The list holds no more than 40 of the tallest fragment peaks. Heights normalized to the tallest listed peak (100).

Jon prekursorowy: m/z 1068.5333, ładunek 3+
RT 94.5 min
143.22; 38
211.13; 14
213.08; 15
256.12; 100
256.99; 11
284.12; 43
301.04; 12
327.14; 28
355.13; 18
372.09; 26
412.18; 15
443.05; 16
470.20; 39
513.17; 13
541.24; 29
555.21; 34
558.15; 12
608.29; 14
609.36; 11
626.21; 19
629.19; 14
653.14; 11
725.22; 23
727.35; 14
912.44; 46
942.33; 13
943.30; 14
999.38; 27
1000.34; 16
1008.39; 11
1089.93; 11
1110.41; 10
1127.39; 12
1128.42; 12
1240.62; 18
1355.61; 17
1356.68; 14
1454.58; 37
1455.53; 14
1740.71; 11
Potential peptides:
1. (cam)-LIADAWNAIPDNLDAVVDLQGGGHSYFFK (moderate)
Neutral mass: 3202.578 Da
Identified fragments: a2 at 256.12, b8 at 912.44, b2 at 284.12, b4 at 470.20, y13 at 1454.58, b5 at 541.24, a3 at 327.14, y9 at 999.38, y11 at 1240.62, b3 at 355.13, y12 at 1355.61, y9 13C at 1000.34, b6 at 727.35, y12 13C at 1356.68, y13 13C at 1455.53, y8 at 942.33, y10 at 1127.39, y20 2+ at 1089.93, b9-NH3 at 1008.39, y10-NH3 at 1110.41

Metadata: Protease for the digest: trypsin. Fragmented by HCD. Low-resolution MS/MS; allow 0.5 m/z on fragment masses.